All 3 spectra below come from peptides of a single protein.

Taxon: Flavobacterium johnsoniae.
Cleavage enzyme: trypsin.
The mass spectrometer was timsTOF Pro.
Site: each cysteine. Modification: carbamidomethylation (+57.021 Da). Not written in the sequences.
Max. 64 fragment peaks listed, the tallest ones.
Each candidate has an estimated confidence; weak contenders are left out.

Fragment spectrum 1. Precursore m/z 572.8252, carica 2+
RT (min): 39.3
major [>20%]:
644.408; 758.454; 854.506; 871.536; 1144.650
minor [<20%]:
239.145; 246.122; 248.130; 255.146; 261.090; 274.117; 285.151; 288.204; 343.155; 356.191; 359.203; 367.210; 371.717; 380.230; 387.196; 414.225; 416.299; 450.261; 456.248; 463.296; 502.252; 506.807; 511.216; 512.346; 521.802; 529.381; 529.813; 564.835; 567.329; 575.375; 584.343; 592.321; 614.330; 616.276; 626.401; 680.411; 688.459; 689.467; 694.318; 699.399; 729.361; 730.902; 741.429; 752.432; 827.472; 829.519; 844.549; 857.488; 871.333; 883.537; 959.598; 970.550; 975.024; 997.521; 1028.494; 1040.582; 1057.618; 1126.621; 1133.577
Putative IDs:
- SWLNDLKLR (near certain, 99%)
Peaks accounted for: 246.122 a2, 274.117 b2, 288.204 y2, 359.203 a3, 387.196 b3, 416.299 y3, 456.248 internal-LNDL, 512.346 y4-NH3, 529.381 y4, 616.276 b5, 626.401 y5-H2O, 644.408 y5, 729.361 b6, 741.429 y6-NH3, 758.454 y6, 854.506 y7-NH3, 871.536 y7, 970.550 b8, 1040.582 y8-NH3, 1057.618 y8, 1144.650 precursor
Likely also present: ALNGVILITTK (2+), giving 356.191 b4, 575.375 y5, 688.459 y6, 844.549 y8

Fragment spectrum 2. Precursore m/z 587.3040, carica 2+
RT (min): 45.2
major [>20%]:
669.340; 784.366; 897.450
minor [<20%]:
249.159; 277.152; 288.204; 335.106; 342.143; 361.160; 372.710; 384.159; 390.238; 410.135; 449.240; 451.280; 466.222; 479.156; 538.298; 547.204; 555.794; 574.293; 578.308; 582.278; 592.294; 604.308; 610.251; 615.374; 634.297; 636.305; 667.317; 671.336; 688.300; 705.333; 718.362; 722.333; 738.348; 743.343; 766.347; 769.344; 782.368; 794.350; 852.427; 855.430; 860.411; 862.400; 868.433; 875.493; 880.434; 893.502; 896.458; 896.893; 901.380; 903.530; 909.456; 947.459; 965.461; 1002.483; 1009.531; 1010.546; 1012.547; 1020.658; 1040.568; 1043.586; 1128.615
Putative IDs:
- YLLDMSYLR (near certain, 99%)
Peaks accounted for: 249.159 a2, 277.152 b2, 288.204 y2, 390.238 b3, 538.298 y4, 636.305 b5, 669.340 y5, 705.333 b6-H2O, 766.347 y6-H2O, 784.366 y6, 880.434 y7-NH3, 897.450 y7, 1010.546 y8

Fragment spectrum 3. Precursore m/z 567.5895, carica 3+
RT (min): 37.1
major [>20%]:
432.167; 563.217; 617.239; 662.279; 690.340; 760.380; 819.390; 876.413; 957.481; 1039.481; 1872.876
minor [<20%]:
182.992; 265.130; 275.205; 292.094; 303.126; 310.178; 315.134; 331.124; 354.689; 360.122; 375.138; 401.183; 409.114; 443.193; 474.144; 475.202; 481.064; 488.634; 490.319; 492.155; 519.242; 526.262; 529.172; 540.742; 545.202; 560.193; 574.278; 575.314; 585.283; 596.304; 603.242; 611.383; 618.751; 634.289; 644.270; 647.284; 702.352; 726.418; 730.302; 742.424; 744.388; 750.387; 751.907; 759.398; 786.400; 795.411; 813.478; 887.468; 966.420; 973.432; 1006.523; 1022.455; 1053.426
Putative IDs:
- TSNEMVYGEDWEIK (near certain, 99%)
Peaks accounted for: 303.126 b3, 331.124 internal-SNE, 432.167 b4, 545.202 b5-H2O, 560.193 internal-EDWE, 563.217 b5, 575.314 y4, 644.270 b6-H2O, 662.279 b6, 690.340 y5, 819.390 y6, 876.413 y7, 1022.455 y8-NH3, 1039.481 y8

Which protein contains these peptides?
TonB-linked outer membrane protein, SusC/RagA family (SAMN05444388_102376, A0A1M5J463).

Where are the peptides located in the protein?
TSNEMVYGEDWEIK (301-314), SWLNDLKLR (675-683), YLLDMSYLR (1016-1024).

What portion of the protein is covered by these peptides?
The protein has 1095 residues and they cover 32 of them (3%).